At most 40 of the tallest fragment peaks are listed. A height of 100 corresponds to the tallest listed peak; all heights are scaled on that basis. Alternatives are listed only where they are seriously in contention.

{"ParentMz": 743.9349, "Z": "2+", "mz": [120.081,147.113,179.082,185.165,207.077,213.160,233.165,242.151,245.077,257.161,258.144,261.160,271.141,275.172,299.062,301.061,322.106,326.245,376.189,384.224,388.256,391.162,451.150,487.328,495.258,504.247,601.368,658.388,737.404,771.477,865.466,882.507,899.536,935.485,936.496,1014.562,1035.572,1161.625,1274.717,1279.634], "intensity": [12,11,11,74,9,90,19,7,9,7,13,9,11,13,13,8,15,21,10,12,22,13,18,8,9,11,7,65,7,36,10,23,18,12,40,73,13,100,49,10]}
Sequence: VIIFDQIGNVLQK
Estimated confidence: high, 99%
Elemental formula: C69H115N17O19 | Monoisotopic mass: 1485.8555 Da | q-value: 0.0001 | Observed mass: 1485.855 Da | Order taken from the database: V1-I2
Identified fragments: 120.081 immonium F, 147.113 y1, 185.165 a2, 213.160 b2, 233.165 internal-IF-CO, 242.151 internal-QI, 257.161 y2-H2O, 258.144 y2-NH3, 261.160 internal-IF, 271.141 internal-GNV, 275.172 y2, 326.245 b3, 376.189 internal-IFD, 384.224 internal-IGNV, 388.256 y3, 391.162 internal-FDQ, 487.328 y4, 504.247 internal-IFDQ, 601.368 y5, 658.388 y6, 771.477 y7, 882.507 y8-NH3, 899.536 y8, 1014.562 y9, 1161.625 y10, 1274.717 y11

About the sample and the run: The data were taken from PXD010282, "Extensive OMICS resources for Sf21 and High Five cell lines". The study's record names Spodoptera frugiperda and Trichoplusia ni. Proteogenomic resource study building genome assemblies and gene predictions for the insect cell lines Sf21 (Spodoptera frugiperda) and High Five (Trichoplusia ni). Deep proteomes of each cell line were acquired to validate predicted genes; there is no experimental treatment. Sample conditions: strain: High Five; material: cells; extract: tryptic peptides, high pH reversed-phase prefractionated; method: MaxQuant Andromeda peak list, HCD FTMS. Enzyme: trypsin. Note that fragments of known charge are reported as if singly charged.